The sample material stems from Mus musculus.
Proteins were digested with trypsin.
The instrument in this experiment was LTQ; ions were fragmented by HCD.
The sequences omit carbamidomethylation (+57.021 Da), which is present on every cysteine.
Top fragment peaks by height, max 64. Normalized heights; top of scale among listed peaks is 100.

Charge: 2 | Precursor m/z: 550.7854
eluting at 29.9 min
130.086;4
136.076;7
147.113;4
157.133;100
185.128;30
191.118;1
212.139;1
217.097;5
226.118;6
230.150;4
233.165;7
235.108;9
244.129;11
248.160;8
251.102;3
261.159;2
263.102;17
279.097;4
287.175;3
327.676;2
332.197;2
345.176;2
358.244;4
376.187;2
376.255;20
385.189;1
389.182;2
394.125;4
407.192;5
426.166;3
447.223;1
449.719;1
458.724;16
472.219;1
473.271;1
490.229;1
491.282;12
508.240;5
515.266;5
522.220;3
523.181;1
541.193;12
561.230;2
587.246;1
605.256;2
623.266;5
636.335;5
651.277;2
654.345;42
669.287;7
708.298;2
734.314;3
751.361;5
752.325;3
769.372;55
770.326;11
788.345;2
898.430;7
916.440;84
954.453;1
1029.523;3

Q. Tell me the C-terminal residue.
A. Lysine, K.

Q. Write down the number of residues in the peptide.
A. Residues: 9.

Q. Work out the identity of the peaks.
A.
y1: 147.113
y2: 248.160
y3: 376.255
y4: 491.282
y5: 654.345
y5^2: 327.676
y6: 769.372
y6^2: 385.189
y7: 916.440
y7^2: 458.724
y8: 1029.523
y8^2: 515.266
b2: 185.128
b3: 332.197
b4: 447.223
b8: 954.453
y1-NH3: 130.086
y2-H2O: 230.150
y3-H2O: 358.244
y4-H2O: 473.271
y5-H2O: 636.335
y6-H2O: 751.361
y6-H2O^2: 376.187
y7-H2O: 898.430
y7-H2O^2: 449.719
a2: 157.133
int. LF-CO: 233.165
int. FD-CO: 235.108
int. DK: 244.129
int. DY-CO: 251.102
int. LF: 261.159
int. FD: 263.102
int. DY: 279.097
int. DKT: 345.176
int. DYD: 394.125
int. YDK: 407.192
int. FDY: 426.166
int. YDKT: 508.240
int. DYDK: 522.220
int. FDYD: 541.193
Imm-Y: 136.076

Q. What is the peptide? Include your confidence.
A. ALFDYDKTK
Chance of being right: 0.99
Next best: none close

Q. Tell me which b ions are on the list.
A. b2, b3, b4 and b8.